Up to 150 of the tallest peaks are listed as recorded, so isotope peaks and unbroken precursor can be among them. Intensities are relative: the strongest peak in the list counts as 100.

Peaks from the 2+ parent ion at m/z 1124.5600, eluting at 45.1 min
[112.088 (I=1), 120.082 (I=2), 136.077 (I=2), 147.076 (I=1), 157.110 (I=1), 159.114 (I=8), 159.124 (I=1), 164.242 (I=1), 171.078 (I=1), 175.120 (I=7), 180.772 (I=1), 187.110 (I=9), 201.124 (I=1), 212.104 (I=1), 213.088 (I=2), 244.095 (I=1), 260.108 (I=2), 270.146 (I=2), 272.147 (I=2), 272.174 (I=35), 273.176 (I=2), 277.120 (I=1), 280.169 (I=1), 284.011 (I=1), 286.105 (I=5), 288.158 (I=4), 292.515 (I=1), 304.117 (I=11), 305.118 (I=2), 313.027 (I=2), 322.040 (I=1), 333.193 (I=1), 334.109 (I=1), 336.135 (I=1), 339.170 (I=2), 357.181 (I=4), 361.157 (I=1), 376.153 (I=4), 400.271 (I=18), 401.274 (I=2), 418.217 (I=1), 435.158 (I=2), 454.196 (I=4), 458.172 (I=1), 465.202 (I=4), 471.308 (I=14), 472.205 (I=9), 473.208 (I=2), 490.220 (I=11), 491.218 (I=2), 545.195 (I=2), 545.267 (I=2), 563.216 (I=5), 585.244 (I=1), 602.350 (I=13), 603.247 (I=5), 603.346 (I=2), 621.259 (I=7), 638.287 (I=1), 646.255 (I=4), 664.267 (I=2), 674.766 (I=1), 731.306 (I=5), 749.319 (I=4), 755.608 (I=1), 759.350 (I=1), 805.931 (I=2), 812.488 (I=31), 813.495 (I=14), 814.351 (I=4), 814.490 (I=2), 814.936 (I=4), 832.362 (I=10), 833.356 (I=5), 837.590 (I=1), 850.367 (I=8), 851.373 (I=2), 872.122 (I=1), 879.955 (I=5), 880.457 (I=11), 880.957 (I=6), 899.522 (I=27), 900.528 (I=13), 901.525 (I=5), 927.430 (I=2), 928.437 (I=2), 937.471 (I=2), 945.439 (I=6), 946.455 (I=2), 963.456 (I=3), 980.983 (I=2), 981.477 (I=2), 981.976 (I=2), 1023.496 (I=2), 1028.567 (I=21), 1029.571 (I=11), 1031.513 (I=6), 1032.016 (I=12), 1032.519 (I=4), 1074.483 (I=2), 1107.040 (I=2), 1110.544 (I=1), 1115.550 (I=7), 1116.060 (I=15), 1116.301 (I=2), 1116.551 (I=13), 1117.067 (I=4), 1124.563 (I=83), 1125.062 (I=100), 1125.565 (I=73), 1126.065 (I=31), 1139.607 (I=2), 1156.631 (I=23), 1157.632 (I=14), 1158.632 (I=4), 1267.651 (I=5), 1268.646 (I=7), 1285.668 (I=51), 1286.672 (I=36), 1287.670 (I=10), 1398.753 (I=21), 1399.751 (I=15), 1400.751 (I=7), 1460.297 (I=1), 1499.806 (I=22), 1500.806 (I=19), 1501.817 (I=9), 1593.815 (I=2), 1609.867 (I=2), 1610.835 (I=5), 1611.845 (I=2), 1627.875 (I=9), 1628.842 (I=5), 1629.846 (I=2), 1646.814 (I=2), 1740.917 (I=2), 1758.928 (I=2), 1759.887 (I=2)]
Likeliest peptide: SVTSDMQTIEQESPIMAKPR
Chance of being right: 99%
Modifications: none
Calculated monoisotopic mass: 2247.0875 Da
Matched intensity: 86%
From protein: ADP-ribosylation factor GTPase-activating protein 3 (ARFGAP3, Q9NP61)
Residues whose order the peaks leave open: S1-V2, P14-I15
Assignments: 175.120 is y1; 272.174 is y2; 400.271 is y3; 471.308 is y4; 602.350 is y5; 812.488 is y7; 899.522 is y8; 1028.567 is y9; 1156.631 is y10; 1285.668 is y11; 1398.753 is y12; 1499.806 is y13; 1627.875 is y14; 879.955 is y15++; 937.471 is y16++; 980.983 is y17++; 1031.513 is y18++; 187.110 is b2; 288.158 is b3; 490.220 is b5; 621.259 is b6; 749.319 is b7; 850.367 is b8; 963.456 is b9; 157.110 is y1-H2O; 1139.607 is y10-NH3; 1267.651 is y11-H2O; 1268.646 is y11-NH3; 1610.835 is y14-NH3; 270.146 is b3-H2O; 357.181 is b4-H2O; 472.205 is b5-H2O; 603.247 is b6-H2O; 731.306 is b7-H2O; 832.362 is b8-H2O; 945.439 is b9-H2O; 1074.483 is b10-H2O; 159.114 is a2; 1115.550 is parent-H2O++; 1124.563 is parent++; 201.124 is int. VT; 260.108 is int. MQ; 286.105 is int. TSD-H2O; 304.117 is int. TSD; 334.109 is int. SDM; 361.157 is int. MQT; 435.158 is int. TSDM; 112.088 is Imm-R-NH3; 273.176 is y2 iso1; 305.118 is int. TSD iso1; 401.274 is y3 iso1; 473.208 is b5-H2O iso1; 813.495 is y7 iso1; 851.373 is b8 iso1; 900.528 is y8 iso1; 901.525 is y8 iso2; 981.477 is y17++ iso1; 981.976 is y17++ iso2; 1029.571 is y9 iso1; 1032.016 is y18++ iso1; 1032.519 is y18++ iso2; 1116.060 is parent-H2O++ iso1; 1125.062 is parent++ iso1; 1125.565 is parent++ iso2; 1126.065 is parent++ iso3; 1157.632 is y10 iso1; 1158.632 is y10 iso2; 1286.672 is y11 iso1; 1287.670 is y11 iso2; 1399.751 is y12 iso1; 1400.751 is y12 iso2; 1500.806 is y13 iso1; 1501.817 is y13 iso2; 1611.845 is y14-NH3 iso1

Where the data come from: Source species: Homo sapiens. Fragment ions were generated by HCD.